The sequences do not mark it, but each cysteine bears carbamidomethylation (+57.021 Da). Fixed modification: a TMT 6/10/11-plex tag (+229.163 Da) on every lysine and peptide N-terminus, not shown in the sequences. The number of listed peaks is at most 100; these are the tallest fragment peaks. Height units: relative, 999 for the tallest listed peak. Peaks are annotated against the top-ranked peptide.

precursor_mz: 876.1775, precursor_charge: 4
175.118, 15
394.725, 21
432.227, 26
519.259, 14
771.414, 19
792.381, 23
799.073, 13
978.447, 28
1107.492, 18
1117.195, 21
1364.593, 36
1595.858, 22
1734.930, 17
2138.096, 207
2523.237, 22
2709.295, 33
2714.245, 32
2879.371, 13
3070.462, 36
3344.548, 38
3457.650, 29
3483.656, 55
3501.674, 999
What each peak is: y1+ +R 175.118, y7+ 792.381, y9+ +GE 978.447, y10+ +E 1107.492, y12+ +QE 1364.593, y25+ 2714.245, y28+ +SIR 3070.462, b2+ +SD 432.227, b3+ +S 519.259, b5++ +IR 394.725, b13+ 1595.858, b18+ 2138.096, b20+++ +QE 799.073, b5-NH3+ 771.414, b14-NH3+ 1734.930, precursor+ 3501.674
Potential peptides:
1) SDSIRPALNSPVERPSSDQEEGETSAQTER (confidence 90%)
Elemental formula: C139[13C]4H234N43[15N]O58
Calculated mass: 3500.6818 Da
Share of listed intensity explained: 88%
Cleavages seen: 9 of 29
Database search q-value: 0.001
Taxon: Homo sapiens
Order not shown by the fragments: S1-D2, I4-R5, P6-E13, R14-D18, Q19-E20, G22-E23, T24-E29

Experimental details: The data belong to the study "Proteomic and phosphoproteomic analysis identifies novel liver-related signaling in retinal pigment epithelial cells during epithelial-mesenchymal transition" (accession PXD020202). Origin (species): Homo sapiens. Protein cleavage by trypsin. Mass spectrometer: Q Exactive. Note that fragments of known charge are reported as if singly charged.